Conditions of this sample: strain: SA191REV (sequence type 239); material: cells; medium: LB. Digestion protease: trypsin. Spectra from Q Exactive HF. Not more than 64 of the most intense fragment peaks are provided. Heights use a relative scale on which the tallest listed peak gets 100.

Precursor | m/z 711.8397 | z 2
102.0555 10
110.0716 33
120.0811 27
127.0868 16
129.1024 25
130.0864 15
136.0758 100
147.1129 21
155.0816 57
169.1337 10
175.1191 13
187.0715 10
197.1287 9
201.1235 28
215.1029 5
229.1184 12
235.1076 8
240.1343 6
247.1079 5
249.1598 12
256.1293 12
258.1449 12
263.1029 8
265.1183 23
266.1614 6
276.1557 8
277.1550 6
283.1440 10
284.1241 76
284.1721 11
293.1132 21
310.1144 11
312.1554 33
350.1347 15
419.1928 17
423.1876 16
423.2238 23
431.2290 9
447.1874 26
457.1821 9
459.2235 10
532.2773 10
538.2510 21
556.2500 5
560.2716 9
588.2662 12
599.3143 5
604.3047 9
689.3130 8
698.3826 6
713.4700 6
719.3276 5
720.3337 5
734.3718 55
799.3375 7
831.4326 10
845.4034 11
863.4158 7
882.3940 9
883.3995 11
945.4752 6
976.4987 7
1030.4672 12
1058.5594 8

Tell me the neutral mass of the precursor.
1421.665 Da = 2 × (m/z − 1.00728).

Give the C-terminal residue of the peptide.
Lysine (K).

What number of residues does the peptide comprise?
Residue count: 12.

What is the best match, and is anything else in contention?
- PGEYLEPVDFEK (very high)

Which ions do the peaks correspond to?
immonium E at 102.0555; immonium F at 120.0811; a(2) at 127.0868; y(1)-H2O at 129.1024; y(1)-NH3 at 130.0864; immonium Y at 136.0758; y(1) at 147.1129; b(2) at 155.0816; int. PV-CO at 169.1337; int. GE at 187.0715; int. PV at 197.1287; int. VD at 215.1029; int. DF-CO at 235.1076; int. YL-CO at 249.1598; a(3) at 256.1293; y(2)-H2O at 258.1449; int. DF at 263.1029; int. EY-CO at 265.1183; y(2) at 276.1557; int. YL at 277.1550; b(3) at 284.1241; int. EY at 293.1132; int. PVD at 312.1554; int. GEY at 350.1347; a(4) at 419.1928; y(3) at 423.2238; b(4) at 447.1874; int. PVDF at 459.2235; a(5) at 532.2773; y(4) at 538.2510; b(5) at 560.2716; int. PVDFE at 588.2662; b(6) at 689.3130; y(6) at 734.3718; y(7)-H2O at 845.4034; y(7) at 863.4158; y(8) at 976.4987

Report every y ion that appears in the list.
y1, y2, y3, y4, y6, y7 and y8.

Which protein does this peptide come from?
Pyruvate carboxylase (pycA, A0A0H3JRU9), residues 946 to 957.